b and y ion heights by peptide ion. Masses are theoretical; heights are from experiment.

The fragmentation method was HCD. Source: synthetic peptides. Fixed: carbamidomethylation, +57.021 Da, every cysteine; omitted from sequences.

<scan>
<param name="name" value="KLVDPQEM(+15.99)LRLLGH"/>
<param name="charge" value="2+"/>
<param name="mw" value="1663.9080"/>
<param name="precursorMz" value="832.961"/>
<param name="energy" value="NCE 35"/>
<x>156.077 213.098 242.186 326.182 341.255 439.266 456.282 605.324 708.452 1209.641 1324.668</x>
<intensity>1000 212 121 76 238 99 719 206 51 359 80</intensity>
<label>"y1" "y2" "b2" "y3" "b3" "y4" "b4" "y10++" "y6" "y10" "y11"</label>
</scan>

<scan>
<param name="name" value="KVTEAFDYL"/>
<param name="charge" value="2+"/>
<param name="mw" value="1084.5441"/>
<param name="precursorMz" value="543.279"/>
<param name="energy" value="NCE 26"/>
<x>132.102 228.171 295.165 329.218 338.687 396.200 410.192 458.261 477.732 529.298 557.261 628.298 676.366 757.340 791.393 858.388 954.457</x>
<intensity>485 29 326 47 15 38 29 57 7 163 15 6 167 4 1000 5 485</intensity>
<label>"y1" "b2" "y2" "b3" "b6++" "b7++" "y3" "b4" "b8++" "b5" "y4" "y5" "b6" "y6" "b7" "y7" "b8"</label>
</scan>

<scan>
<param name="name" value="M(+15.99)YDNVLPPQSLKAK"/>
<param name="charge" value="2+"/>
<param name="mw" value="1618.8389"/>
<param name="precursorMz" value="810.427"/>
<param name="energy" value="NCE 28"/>
<x>147.113 218.150 311.106 426.133 540.176 546.361 639.244 655.377 752.328 771.472 868.525 981.609 1080.678 1194.720 1309.747</x>
<intensity>21 28 72 71 99 22 302 20 141 38 1000 310 32 54 63</intensity>
<label>"y1" "y2" "b2" "b3" "b4" "y5" "b5" "y12++" "b6" "y7" "y8" "y9" "y10" "y11" "y12"</label>
</scan>

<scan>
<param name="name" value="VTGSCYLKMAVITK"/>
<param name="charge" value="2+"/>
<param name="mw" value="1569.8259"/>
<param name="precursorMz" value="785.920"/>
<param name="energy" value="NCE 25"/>
<x>147.113 201.123 248.160 345.177 361.245 460.313 505.208 531.350 556.267 605.802 613.835 657.351 662.391 668.271 685.862 712.867 736.386 781.355 790.486 903.570 909.450 1040.490 1111.527 1210.596 1226.664 1323.680 1370.717 1424.728</x>
<intensity>206 160 686 119 423 164 408 92 72 71 124 136 217 73 958 149 1000 231 337 185 135 120 167 356 91 359 221 98</intensity>
<label>"y1" "b2" "y2" "b4" "y3" "y4" "b5" "y5" "b10++" "b11++" "y10++" "y11++" "y6" "b6" "y12++" "b13++" "y13++" "b7" "y7" "y8" "b8" "b9" "b10" "b11" "y10" "b12" "y12" "b13"</label>
</scan>

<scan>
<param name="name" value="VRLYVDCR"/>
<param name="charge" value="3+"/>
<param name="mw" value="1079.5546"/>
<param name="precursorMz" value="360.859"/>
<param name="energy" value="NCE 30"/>
<x>168.078 175.119 185.134 225.592 256.177 266.666 275.126 335.150 369.261 450.177 491.250 532.324 549.245 631.393 712.308 746.420 825.392</x>
<intensity>4 146 5 12 234 3 8 1000 263 503 27 593 117 18 8 3 3</intensity>
<label>"y2++" "y1" "b3++" "y3++" "b2" "b4++" "y4++" "y2" "b3" "y3" "y7++" "b4" "y4" "b5" "y5" "b6" "y6"</label>
</scan>

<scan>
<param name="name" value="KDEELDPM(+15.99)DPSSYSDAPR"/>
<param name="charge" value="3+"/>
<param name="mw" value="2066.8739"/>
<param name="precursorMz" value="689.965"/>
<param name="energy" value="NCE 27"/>
<x>175.119 244.129 272.172 343.209 354.669 365.666 373.172 398.185 414.193 441.701 458.236 487.710 490.228 502.214 545.268 547.741 593.750 615.298 621.259 637.266 669.785 680.782 708.331 727.299 730.325 762.314 795.363 827.378 882.395 898.862 974.414 979.448 1089.440 1094.475 1241.510 1273.525 1360.557</x>
<intensity>16 28 75 167 21 7 20 9 114 11 104 59 633 50 312 89 42 212 21 49 625 29 285 69 1000 14 310 42 218 7 119 515 370 174 9 26 12</intensity>
<label>"y1" "b2" "y2" "y3" "y6++" "b6++" "b3" "y7++" "b7++" "y8++" "y4" "b8++" "y9++" "b4" "y5" "y10++" "b10++" "b5" "y11++" "b11++" "y12++" "b12++" "y6" "y13++" "b6" "b13++" "y7" "b7" "y8" "b16++" "b8" "y9" "b9" "y10" "y11" "b11" "b12"</label>
</scan>

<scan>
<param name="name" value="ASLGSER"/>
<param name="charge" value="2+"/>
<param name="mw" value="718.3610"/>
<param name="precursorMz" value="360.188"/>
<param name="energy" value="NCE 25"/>
<x>159.076 175.119 281.153 304.162 324.669 391.194 448.215 561.299 648.331</x>
<intensity>190 117 120 15 22 105 1000 555 196</intensity>
<label>"b2" "y1" "y5++" "y2" "y6++" "y3" "y4" "y5" "y6"</label>
</scan>

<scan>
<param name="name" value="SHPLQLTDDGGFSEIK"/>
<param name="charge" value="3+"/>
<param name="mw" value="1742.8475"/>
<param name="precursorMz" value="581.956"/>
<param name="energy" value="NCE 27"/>
<x>147.113 225.098 260.197 282.150 312.174 322.151 338.692 369.195 389.216 426.709 435.235 446.730 476.271 484.222 504.243 532.754 534.746 561.265 563.294 591.288 623.340 634.799 676.378 678.315 680.361 737.383 760.386 777.425 852.410 892.452 967.437 1007.479 1064.501 1068.484 1121.522 1181.568 1268.591</x>
<intensity>134 546 183 216 39 21 184 37 310 23 159 34 308 12 40 43 85 48 952 23 206 16 700 15 334 745 54 99 551 77 1000 36 18 310 70 65 13</intensity>
<label>"y1" "b2" "y2" "b5++" "y5++" "b3" "b6++" "y7++" "b7++" "y8++" "b4" "b8++" "y4" "y9++" "b9++" "b10++" "y10++" "b11++" "b5" "y11++" "y5" "b12++" "b6" "b13++" "y6" "y7" "y14++" "b7" "y8" "b8" "y9" "b9" "b10" "y10" "b11" "y11" "b12"</label>
</scan>

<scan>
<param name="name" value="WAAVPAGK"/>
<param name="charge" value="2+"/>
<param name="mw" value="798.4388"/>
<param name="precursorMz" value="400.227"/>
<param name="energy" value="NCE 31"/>
<x>147.113 186.616 204.134 258.124 275.171 329.161 372.224 428.229 471.293 542.330 596.319 613.367</x>
<intensity>47 4 138 87 52 51 1000 3 106 202 3 300</intensity>
<label>"y1" "y4++" "y2" "b2" "y3" "b3" "y4" "b4" "y5" "y6" "b6" "y7"</label>
</scan>

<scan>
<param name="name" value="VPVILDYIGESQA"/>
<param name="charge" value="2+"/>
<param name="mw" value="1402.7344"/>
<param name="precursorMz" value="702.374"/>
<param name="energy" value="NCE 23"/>
<x>197.128 218.114 296.197 305.146 409.281 434.188 491.210 522.365 604.294 637.392 767.357 800.455 882.384 913.539 970.561 995.468 1099.603 1186.635</x>
<intensity>35 262 58 402 99 27 185 149 108 145 37 410 24 1000 352 30 826 105</intensity>
<label>"b2" "y2" "b3" "y3" "b4" "y4" "y5" "b5" "y6" "b6" "y7" "b7" "y8" "b8" "b9" "y9" "b10" "b11"</label>
</scan>

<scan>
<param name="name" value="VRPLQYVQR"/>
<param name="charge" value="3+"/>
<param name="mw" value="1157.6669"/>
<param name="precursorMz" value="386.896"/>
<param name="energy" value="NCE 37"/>
<x>175.119 201.627 233.660 256.177 283.158 297.690 303.178 353.230 402.246 466.314 530.307 565.309 594.372 693.368 757.436 806.452 903.505</x>
<intensity>881 17 6 709 27 45 861 136 947 865 27 1000 404 59 47 19 5</intensity>
<label>"y1" "y3++" "b4++" "b2" "y4++" "b5++" "y2" "b3" "y3" "b4" "y8++" "y4" "b5" "y5" "b6" "y6" "y7"</label>
</scan>

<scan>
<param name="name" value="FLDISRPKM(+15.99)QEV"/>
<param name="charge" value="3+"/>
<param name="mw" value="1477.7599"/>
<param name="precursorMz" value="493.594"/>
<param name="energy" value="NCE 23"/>
<x>118.086 261.160 375.187 376.187 495.755 522.223 552.298 552.797 609.811 666.353 681.348 747.371 990.504</x>
<intensity>13 107 3 28 40 3 82 36 1000 236 16 9 4</intensity>
<label>"y1" "b2" "y3" "b3" "y8++" "y4" "y9++" "b9++" "y10++" "y11++" "b11++" "y6" "y8"</label>
</scan>